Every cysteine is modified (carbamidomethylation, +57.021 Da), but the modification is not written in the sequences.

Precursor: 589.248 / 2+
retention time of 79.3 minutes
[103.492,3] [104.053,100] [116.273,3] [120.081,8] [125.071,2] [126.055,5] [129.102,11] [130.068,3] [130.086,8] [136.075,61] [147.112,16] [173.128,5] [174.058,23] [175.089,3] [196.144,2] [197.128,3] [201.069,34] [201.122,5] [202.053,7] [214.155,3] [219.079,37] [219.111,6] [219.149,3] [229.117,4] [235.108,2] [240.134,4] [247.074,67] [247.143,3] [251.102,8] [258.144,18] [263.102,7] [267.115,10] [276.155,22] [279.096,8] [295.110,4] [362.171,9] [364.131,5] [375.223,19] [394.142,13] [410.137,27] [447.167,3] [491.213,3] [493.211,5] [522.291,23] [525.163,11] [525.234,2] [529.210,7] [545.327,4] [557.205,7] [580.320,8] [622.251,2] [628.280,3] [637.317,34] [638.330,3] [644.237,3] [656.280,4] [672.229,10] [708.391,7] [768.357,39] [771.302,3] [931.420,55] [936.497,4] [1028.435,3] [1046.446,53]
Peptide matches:
- MDYMDFVEK (very high)
Formula: C52H76N10O17S2; Monoisotopic mass: 1176.4831 Da; Intensity explained: 80%; Cleavages seen: 8 of 8; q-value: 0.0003; Protein match: glucose-1-phosphate adenylyltransferase (AXG93_4080s1120, A0A176VWH1); Position in protein: 287-295; Species: Marchantia polymorpha; Neutral mass: 1176.481 Da; Order taken from the database: none
Matched peaks: imm M (104.053), b2+ (247.074), imm Y (136.075), y7+ (931.420), y8+ (1046.446), y6+ (768.357), a2+ (219.079), y5+ (637.317), b3+ (410.137), y4+ (522.291), y2+ (276.155), y3+ (375.223), y2-H2O+ (258.144), y1+ (147.112), int MDF (394.142), int DYMD (525.163), y1-H2O+ (129.102), int YM-CO (267.115), int DFV (362.171), int DY-CO (251.102), y1-NH3+ (130.086), imm F (120.081), int DY (279.096), int DF (263.102), int YMDF (557.205), int VE-CO (201.122), int MDFV (493.211), int YM (295.110), int VE (229.117), int FV (247.143), int DFVE (491.213), y8-H2O+ (1028.435), int FV-CO (219.149), int DF-CO (235.108)

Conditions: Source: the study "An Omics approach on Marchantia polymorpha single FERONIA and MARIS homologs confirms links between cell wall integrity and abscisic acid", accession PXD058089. The sample was sourced from Marchantia polymorpha. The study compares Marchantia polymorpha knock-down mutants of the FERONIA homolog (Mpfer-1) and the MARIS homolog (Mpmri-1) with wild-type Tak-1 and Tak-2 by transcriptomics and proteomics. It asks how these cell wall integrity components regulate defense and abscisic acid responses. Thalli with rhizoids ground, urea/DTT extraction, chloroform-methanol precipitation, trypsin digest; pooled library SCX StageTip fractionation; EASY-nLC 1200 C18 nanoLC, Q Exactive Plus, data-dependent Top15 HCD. The sample: run type: fraction series; material: thallus with rhizoids; pooled conditions: Tak-1, Tak-2, Mpfer-1, Mpmri-1; extract: strong cation exchange fractionation; fraction: SCX fraction 6. The protease here was trypsin. Precursors were fragmented using HCD; instrument: Q Exactive Plus.